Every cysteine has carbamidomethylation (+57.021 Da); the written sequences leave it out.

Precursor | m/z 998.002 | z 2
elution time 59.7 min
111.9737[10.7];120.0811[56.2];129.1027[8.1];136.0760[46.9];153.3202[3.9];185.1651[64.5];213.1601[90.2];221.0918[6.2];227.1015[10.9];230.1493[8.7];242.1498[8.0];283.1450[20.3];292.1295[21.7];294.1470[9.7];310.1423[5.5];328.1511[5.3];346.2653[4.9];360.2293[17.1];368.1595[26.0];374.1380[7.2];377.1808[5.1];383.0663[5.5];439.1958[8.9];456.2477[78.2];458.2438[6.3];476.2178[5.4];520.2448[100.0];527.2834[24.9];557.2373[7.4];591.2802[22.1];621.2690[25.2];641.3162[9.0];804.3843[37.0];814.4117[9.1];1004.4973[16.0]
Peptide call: IVFYGAYITVYNAPEM[Oxidation]K (90%)
Modifications: oxidation on M16 | Chemical formula: C95H139N19O26S | Calculated mass: 1993.9859 Da | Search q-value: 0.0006 | Protein: Major outer sheath protein (TPE_2758, S5ZXI9) | Position in protein: 103-119 | Order not fixed by the main ion series: I1-V2, Y4-Y7, I8-N12, P14-E15, M16-K17
Peak identities: y4 = 520.2448; b2 = 213.1601; y4-CH4SO = 456.2477; a2 = 185.1651; imm. F = 120.0811; imm. Y = 136.0760; y7-CH4SO = 804.3843; FYG internal = 368.1595; y5-CH4SO = 527.2834; y5 = 591.2802; YGA internal = 292.1295; b3 = 360.2293; PE internal = 227.1015; y2 = 294.1470; b7 = 814.4117; FYGA internal = 439.1958; y2-CH4SO = 230.1493; y1-H2O = 129.1027; PEM[Oxidation] internal = 374.1380; YG internal = 221.0918; VYN internal = 377.1808

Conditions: Conditions of this sample: organism: Treponema pedis; material: cell pellet. Protease: trypsin. Acquired on Q Exactive.